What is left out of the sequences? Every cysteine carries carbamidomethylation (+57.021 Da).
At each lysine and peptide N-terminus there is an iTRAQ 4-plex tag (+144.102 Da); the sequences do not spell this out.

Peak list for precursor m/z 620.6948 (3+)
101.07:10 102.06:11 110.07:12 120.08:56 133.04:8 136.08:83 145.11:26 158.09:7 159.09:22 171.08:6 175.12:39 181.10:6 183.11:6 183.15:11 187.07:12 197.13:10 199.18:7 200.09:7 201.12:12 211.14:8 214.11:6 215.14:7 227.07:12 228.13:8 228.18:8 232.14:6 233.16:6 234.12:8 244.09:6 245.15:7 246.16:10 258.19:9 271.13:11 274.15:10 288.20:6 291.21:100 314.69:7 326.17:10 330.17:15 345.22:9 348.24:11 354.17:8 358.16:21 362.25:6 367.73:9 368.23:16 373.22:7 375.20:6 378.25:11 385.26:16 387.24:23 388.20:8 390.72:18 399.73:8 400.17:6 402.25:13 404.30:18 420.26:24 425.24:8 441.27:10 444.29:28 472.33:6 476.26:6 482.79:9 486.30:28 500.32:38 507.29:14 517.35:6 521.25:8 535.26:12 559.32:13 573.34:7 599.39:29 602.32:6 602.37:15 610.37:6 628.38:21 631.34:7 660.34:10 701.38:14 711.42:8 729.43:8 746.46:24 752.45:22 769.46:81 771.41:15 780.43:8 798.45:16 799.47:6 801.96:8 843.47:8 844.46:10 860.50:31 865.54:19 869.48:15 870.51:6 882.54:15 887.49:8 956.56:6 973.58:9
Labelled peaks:
y1+	175.12
y2+	288.20
y3+	385.26
y4+	486.30
y5+	599.39
y6+	746.46
y7+	860.50
y8+	973.58
b1+	274.15
b2+	387.24
b3+	500.32
b4+	628.38
b5+	729.43
b7+	887.49
y1-NH3+	158.09
y3-NH3+	368.23
y7-NH3+	843.47
y8-NH3+	956.56
b4-H2O+	610.37
b5-H2O+	711.42
b6-H2O+	798.45
b7-H2O+	869.48
a1+	246.16
a3+	472.33
internal LNF	375.20
imm Q	101.07
imm E	102.06
imm F	120.08
cleaved tag	145.11
Putative peptide: ELIQTSALNFLTPLR
Confidence: 0.99
Formula: C82[13C]3H142N21[15N]O24; Precursor error: -0.7 ppm; Bonds covered: 13 of 14; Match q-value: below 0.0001; From protein: Endophilin-B1 (Sh3glb1, Q9JK48); Position in protein: 134-148; Species: Mus musculus; Precursor neutral mass: 1859.063 Da; Order not shown by the fragments: S6-A7

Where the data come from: The sample was taken from Mus musculus. The sample: material: sperm; itraq mix: Cmtm4 knockout and wild type. Enzymatic digestion was performed using trypsin. Instrument for these spectra: Q Exactive.